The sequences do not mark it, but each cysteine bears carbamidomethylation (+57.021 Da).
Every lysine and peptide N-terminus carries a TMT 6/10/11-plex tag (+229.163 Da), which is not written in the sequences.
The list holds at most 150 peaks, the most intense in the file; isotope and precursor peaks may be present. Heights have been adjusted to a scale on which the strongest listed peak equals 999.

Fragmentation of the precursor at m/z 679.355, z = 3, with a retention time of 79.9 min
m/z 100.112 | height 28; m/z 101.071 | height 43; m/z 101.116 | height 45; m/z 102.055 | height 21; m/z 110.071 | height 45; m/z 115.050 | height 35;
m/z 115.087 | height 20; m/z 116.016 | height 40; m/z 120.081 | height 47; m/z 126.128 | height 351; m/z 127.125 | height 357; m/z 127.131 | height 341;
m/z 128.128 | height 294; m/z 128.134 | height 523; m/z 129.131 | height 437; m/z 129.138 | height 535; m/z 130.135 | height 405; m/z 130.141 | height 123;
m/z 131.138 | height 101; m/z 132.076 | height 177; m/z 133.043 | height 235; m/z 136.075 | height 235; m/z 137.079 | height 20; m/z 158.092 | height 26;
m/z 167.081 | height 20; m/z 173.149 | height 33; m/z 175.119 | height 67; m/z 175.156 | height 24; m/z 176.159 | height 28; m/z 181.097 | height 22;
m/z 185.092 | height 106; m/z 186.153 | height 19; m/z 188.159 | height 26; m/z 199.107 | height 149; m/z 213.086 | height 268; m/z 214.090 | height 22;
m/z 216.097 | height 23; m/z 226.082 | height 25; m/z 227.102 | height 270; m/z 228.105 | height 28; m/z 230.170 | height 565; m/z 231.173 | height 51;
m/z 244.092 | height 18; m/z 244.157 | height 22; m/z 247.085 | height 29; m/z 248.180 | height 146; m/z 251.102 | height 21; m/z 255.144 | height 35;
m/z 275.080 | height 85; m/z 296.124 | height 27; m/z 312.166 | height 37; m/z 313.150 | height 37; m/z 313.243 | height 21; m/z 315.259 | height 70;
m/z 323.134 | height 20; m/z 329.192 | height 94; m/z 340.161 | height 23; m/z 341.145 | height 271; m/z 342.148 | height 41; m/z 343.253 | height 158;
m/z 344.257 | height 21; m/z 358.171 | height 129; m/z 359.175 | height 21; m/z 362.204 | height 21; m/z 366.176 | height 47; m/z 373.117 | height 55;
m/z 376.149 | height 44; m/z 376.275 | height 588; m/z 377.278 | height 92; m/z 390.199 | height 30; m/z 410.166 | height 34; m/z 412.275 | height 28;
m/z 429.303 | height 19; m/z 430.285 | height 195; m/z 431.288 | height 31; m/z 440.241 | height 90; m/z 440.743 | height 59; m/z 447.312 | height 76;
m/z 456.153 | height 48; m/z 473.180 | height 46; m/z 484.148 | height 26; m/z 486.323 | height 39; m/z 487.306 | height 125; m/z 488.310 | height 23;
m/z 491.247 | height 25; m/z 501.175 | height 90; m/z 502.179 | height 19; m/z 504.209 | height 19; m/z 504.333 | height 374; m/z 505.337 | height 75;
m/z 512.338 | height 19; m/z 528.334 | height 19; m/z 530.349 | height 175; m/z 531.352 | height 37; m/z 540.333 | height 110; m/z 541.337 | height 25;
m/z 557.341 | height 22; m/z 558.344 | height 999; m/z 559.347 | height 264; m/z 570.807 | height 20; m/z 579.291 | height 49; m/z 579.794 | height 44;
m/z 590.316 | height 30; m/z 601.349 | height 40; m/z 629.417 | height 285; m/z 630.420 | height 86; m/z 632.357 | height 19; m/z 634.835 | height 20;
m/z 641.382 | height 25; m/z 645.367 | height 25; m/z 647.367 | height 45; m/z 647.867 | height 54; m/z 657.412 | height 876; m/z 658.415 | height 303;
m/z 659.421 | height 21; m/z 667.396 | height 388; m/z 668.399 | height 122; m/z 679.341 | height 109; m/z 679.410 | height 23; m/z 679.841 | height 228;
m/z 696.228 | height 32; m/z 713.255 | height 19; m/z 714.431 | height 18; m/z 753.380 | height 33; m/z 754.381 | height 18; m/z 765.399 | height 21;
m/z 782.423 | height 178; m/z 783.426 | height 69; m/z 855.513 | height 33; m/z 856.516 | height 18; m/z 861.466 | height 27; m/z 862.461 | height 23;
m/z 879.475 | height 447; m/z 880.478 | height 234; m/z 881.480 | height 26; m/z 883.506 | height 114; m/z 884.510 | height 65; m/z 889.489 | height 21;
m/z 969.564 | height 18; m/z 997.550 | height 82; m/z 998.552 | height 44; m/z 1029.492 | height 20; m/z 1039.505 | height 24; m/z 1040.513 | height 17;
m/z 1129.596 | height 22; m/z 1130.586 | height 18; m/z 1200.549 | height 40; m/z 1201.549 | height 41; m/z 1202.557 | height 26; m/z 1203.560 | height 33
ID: LSQVPENCPDYQK
Match probability: 99%
Modified residues: only the fixed ones
Formula: C83[13C]8H144N20[15N]2O28S
Calculated mass: 2035.0450 Da
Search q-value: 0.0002
Precursor neutral mass: 2035.043 Da
Peaks accounted for: 558.344 [b3], 657.412 [b4], 376.275 [y1], 230.170 [tag ion], 129.138 [reporter ion], 128.134 [reporter ion], 879.475 [y5], 129.131 [reporter ion], 130.135 [reporter ion], 667.396 [y3], 504.333 [y2], 127.125 [reporter ion], 126.128 [reporter ion], 127.131 [reporter ion], 658.415 [b4 isotope], 128.128 [reporter ion], 629.417 [a4], 341.145 [internal PEN], 227.102 [internal PE], 213.086 [internal PD], 559.347 [b3 isotope], 133.043 [immonium C(cam)], 136.075 [immonium Y], 880.478 [y5 isotope], 430.285 [b2], 782.423 [y4], 530.349 [a3], 343.253 [b1], 199.107 [internal PE-CO], 487.306 [y2-NH3], 130.141 [reporter ion], 668.399 [y3 isotope], 883.506 [b6], 540.333 [b3-H2O], 185.092 [internal PD-CO], 131.138 [reporter ion], 377.278 [y1 isotope], 440.241 [y5++], 501.175 [internal PENC], 630.420 [a4 isotope], 275.080 [internal NC], 997.550 [b7], 505.337 [y2 isotope], 315.259 [a1], 783.426 [y4 isotope], 884.510 [b6 isotope], 440.743 [y5++ isotope], 373.117 [internal CPD], 231.173 [tag ion isotope], 998.552 [b7 isotope], 376.149 [internal PDY], 101.071 [immonium Q], 342.148 [internal PEN isotope], 486.323 [y2-H2O], 531.352 [a3 isotope], 855.513 [a6], 431.288 [b2 isotope], 247.085 [internal NC-CO], 228.105 [internal PE isotope], 412.275 [b2-H2O], 861.466 [y5-H2O], 881.480 [y5 2nd isotope], 541.337 [b3-H2O isotope], 226.082 [internal EN-H2O], 1039.505 [y6], 488.310 [y2-NH3 isotope], 216.097 [internal SQ], 214.090 [internal PD isotope], 244.157 [y2-NH3++], 344.257 [b1 isotope], 102.055 [immonium E], 765.399 [y4-NH3], 659.421 [b4 2nd isotope], 137.079 [immonium Y isotope], 323.134 [internal PEN-H2O], 502.179 [internal PENC isotope], 713.255 [internal PENCPD], 504.209 [internal PDYQ], 856.516 [a6 isotope], 244.092 [internal EN], 1040.513 [y6 isotope]

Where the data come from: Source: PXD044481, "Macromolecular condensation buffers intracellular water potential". The biological source of the sample is Mus musculus. Sample conditions: material: primary lung fibroblasts; tmt channels: control, hypoosmotic, hyperosmotic, low temperature, high temperature (duplicates) mixed in one run. The proteins had been digested by trypsin. Setup: Q Exactive, HCD.